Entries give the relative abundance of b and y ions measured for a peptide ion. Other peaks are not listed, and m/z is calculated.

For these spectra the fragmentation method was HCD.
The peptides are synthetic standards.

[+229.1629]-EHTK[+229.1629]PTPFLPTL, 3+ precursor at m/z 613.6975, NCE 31
755.445 1.00 [b(9)(2+)]
698.903 0.68 [b(8)(2+)]
330.202 0.50 [y(3)]
576.843 0.18 [b(6)(2+)]
477.792 0.15 [b(4)(2+)]
233.150 0.09 [y(2)]
359.213 0.03 [b(1)]
443.286 0.03 [y(4)]
740.940 0.03 [y(11)(2+)]
132.102 0.02 [y(1)]
854.495 0.02 [b(11)(2+)]
954.577 0.02 [b(4)]

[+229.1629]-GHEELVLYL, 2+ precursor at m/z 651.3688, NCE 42
341.672 1.00 [b(4)(2+)]
398.214 0.37 [b(5)(2+)]
682.336 0.25 [b(4)]
424.251 0.14 [b(2)]
795.420 0.13 [b(5)]
553.293 0.08 [b(3)]
295.165 0.06 [y(2)]
894.488 0.04 [b(6)]
287.192 0.02 [b(1)]
132.102 0.01 [y(1)]
447.748 0.01 [b(6)(2+)]

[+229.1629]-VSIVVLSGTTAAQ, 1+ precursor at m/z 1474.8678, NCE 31
727.492 1.00 [b(5)]
628.423 0.87 [b(4)]
840.576 0.71 [b(6)]
529.355 0.46 [b(3)]
927.608 0.36 [b(7)]
416.271 0.21 [b(2)]
1085.677 0.18 [b(9)]
329.239 0.17 [b(1)]
1328.799 0.15 [b(12)]
984.629 0.09 [b(8)]
1257.762 0.09 [b(11)]
1186.724 0.06 [b(10)]
748.384 0.02 [y(8)]
147.076 0.01 [y(1)]
218.114 0.01 [y(2)]
390.198 0.01 [y(4)]
635.299 0.01 [y(7)]

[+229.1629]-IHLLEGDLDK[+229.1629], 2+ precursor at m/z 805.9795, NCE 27
376.276 1.00 [y(1)]
343.254 0.68 [b(1)]
1018.562 0.66 [y(7)]
1268.705 0.65 [y(9)]
480.313 0.58 [b(2)]
1235.683 0.55 [b(9)]
604.387 0.54 [y(3)]
593.397 0.53 [b(3)]
776.435 0.50 [y(5)]
1007.572 0.43 [b(7)]
1131.646 0.43 [y(8)]
905.478 0.42 [y(6)]
634.856 0.40 [y(9)(2+)]
835.524 0.40 [b(5)]
706.481 0.35 [b(4)]
491.303 0.13 [y(2)]
719.414 0.09 [y(4)]
1120.656 0.06 [b(8)]
892.545 0.05 [b(6)]

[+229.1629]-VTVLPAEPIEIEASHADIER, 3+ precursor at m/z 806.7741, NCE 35
642.439 1.00 [b(4)]
939.571 0.67 [b(7)]
529.355 0.38 [b(3)]
1027.480 0.29 [y(9)]
898.438 0.25 [y(8)]
1269.607 0.25 [y(11)]
1140.564 0.21 [y(10)]
810.529 0.20 [b(6)]
740.369 0.19 [y(6)]
827.401 0.19 [y(7)]
417.246 0.18 [y(3)]
1479.744 0.15 [y(13)]
430.286 0.12 [b(2)]
603.310 0.12 [y(5)]
175.119 0.09 [y(1)]
329.239 0.08 [b(1)]
532.273 0.06 [y(4)]
1382.691 0.06 [y(12)]
370.688 0.05 [y(6)(2+)]
1278.751 0.04 [b(10)]
570.786 0.03 [y(10)(2+)]
635.307 0.03 [y(11)(2+)]
739.492 0.03 [b(5)]
304.162 0.02 [y(2)]
414.204 0.02 [y(7)(2+)]
449.723 0.02 [y(8)(2+)]
514.244 0.02 [y(9)(2+)]
1149.708 0.02 [b(9)]
691.849 0.01 [y(12)(2+)]
1679.823 0.01 [y(15)]
1776.876 0.01 [y(16)]

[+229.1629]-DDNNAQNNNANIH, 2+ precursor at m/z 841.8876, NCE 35
156.077 1.00 [y(1)]
887.406 0.43 [b(6)]
759.347 0.29 [b(5)]
688.310 0.25 [b(4)]
269.161 0.20 [y(2)]
460.224 0.20 [b(2)]
1229.534 0.19 [b(9)]
1300.572 0.14 [b(10)]
574.267 0.13 [b(3)]
1001.449 0.11 [b(7)]
1414.615 0.10 [b(11)]
1527.698 0.09 [b(12)]

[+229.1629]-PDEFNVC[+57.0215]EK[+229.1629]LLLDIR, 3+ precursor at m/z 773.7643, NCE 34
288.203 1.00 [y(2)]
1016.545 0.58 [b(13)(2+)]
175.119 0.29 [y(1)]
442.250 0.21 [b(2)]
845.947 0.15 [b(10)(2+)]
789.405 0.13 [b(9)(2+)]
939.521 0.11 [y(13)(2+)]
742.482 0.10 [y(6)]
550.374 0.09 [y(7)(2+)]
832.404 0.09 [b(5)]
902.489 0.08 [b(11)(2+)]
1073.087 0.08 [b(14)(2+)]
571.292 0.07 [b(3)]
875.000 0.07 [y(12)(2+)]
694.910 0.05 [y(9)(2+)]
744.445 0.05 [y(10)(2+)]
959.031 0.05 [b(12)(2+)]
403.230 0.04 [y(3)]
629.398 0.04 [y(5)]
801.466 0.04 [y(11)(2+)]
1388.813 0.04 [y(9)]
516.314 0.03 [y(4)]

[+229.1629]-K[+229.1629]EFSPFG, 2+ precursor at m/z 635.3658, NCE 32
475.789 1.00 [b(4)(2+)]
320.160 0.58 [y(3)]
597.850 0.58 [b(6)(2+)]
950.571 0.29 [b(4)]
524.316 0.16 [b(5)(2+)]
863.539 0.15 [b(3)]
716.471 0.11 [b(2)]
223.108 0.10 [y(2)]
407.193 0.09 [y(4)]
587.428 0.09 [b(1)]

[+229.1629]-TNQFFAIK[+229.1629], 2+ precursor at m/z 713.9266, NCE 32
376.276 1.00 [y(1)]
938.493 0.40 [b(6)]
489.360 0.38 [y(2)]
720.388 0.31 [b(4)]
1051.577 0.31 [b(7)]
560.397 0.27 [y(3)]
573.319 0.22 [b(3)]
707.465 0.22 [y(4)]
854.534 0.21 [y(5)]
867.456 0.21 [b(5)]
1096.635 0.19 [y(7)]
331.218 0.18 [b(1)]
445.261 0.14 [b(2)]
982.592 0.10 [y(6)]